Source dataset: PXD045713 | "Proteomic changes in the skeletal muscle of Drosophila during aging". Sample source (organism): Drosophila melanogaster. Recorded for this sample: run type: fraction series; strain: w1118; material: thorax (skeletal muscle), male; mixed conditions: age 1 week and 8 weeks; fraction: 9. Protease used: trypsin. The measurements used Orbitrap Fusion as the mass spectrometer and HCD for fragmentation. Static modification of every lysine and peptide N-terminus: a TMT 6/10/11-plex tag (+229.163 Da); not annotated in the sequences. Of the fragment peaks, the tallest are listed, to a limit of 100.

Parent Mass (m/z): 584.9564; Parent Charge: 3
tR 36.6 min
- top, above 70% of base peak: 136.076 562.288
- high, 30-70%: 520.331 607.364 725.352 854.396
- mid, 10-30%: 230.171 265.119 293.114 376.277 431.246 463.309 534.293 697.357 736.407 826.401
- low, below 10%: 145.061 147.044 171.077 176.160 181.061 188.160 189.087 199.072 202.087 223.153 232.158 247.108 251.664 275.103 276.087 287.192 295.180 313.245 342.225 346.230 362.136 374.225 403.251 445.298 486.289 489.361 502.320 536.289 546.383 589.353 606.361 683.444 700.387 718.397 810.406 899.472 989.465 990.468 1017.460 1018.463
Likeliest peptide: GSGMYEYESGSK, 99%
Monoisotopic mass: 1751.8442 Da
Explained intensity: 94%
Order taken from the database: none
Annotation: 136.076: imm Y, 145.061: int SG, 223.153: y(2)-H2O(2+), 230.171: intact tag, 232.158: y(2)(2+), 251.664: y(3)-H2O(2+), 265.119: int YE-CO, 275.103: int YE-H2O, 287.192: b(1), 293.114: int YE, 295.180: y(4)-H2O(2+), 346.230: a(2), 374.225: b(2), 376.277: y(1), 403.251: a(3), 431.246: b(3), 445.298: y(2)-H2O, 463.309: y(2), 502.320: y(3)-H2O, 520.331: y(3), 534.293: a(4), 562.288: b(4), 589.353: y(4)-H2O, 607.364: y(4), 697.357: a(5), 718.397: y(5)-H2O, 725.352: b(5), 736.407: y(5), 826.401: a(6), 854.396: b(6), 899.472: y(6), 989.465: a(7), 990.468: a(7) 13C, 1017.460: b(7), 1018.463: b(7) 13C